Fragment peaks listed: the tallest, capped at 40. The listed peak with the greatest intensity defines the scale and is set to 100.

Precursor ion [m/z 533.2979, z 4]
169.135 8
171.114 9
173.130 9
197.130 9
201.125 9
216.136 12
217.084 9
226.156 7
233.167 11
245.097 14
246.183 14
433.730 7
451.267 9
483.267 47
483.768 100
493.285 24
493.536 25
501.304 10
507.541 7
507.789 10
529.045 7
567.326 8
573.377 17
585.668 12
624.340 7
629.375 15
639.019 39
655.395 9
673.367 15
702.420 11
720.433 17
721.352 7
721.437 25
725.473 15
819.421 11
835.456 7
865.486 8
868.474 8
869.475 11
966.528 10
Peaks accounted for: y11++ = 629.375, y17+++ = 639.019, b2 +SK = 216.136, b15++ = 869.475, precursor-NH3++++ = 529.045
Peptide candidates:
  SKSESPKEPEQLRKLFIGG (prob. 0.60)

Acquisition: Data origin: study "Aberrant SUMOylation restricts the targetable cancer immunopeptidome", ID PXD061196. Sample species: Homo sapiens. The sample: strain: Karpas-1106P; material: cells (cell line); health: primary mediastinal large B-cell lymphoma; extract: HLA class-I bound peptides (W6/32 immunopurification). Measurement was carried out with no protease digestion. Setup: Q Exactive, HCD.